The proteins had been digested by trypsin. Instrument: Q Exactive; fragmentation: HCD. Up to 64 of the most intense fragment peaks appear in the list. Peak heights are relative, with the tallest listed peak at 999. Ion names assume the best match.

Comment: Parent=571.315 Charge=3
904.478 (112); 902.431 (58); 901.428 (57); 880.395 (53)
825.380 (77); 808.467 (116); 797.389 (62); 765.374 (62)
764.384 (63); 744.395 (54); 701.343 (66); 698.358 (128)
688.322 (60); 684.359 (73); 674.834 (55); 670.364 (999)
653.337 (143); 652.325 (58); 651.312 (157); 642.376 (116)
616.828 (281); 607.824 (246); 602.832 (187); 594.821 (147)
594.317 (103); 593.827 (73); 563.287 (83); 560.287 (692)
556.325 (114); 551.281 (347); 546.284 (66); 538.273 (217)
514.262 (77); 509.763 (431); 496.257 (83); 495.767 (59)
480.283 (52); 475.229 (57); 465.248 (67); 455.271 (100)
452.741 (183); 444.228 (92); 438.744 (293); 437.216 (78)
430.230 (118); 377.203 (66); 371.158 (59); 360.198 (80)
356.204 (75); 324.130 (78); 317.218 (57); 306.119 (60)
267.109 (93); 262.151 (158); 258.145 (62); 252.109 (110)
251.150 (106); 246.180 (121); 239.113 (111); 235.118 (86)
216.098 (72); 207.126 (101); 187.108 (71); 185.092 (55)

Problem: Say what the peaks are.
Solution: 207.126: internal PH-CO, 216.098: internal TN, 235.118: internal PH, 246.180: y2, 252.109: internal HN, 317.218: y3, 356.204: b3, 444.228: b8-NH3^2, 452.741: b8^2, 455.271: b4, 480.283: y4, 509.763: b9^2, 551.281: b10-H2O^2, 556.325: b5, 560.287: b10^2, 607.824: b11-H2O^2, 616.828: b11^2, 653.337: b6-NH3, 670.364: b6, 698.358: b12^2, 808.467: y7, 904.478: b8

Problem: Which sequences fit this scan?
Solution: RQAVTNPHNTLYAVK
Confidence: 99%

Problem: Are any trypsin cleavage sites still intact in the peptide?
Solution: Uncut after R1; total 1.

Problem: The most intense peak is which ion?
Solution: m/z 670.364 corresponds to b6, i.e. the first 6 residues (RQAVTN), charge 1+.

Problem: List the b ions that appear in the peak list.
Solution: b3, b4, b5, b6, b8, b9, b10, b11 and b12.

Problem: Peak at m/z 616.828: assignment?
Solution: Ion b11^2 is the peak at m/z 616.828: the first 11 residues (RQAVTNPHNTL), charge 2+.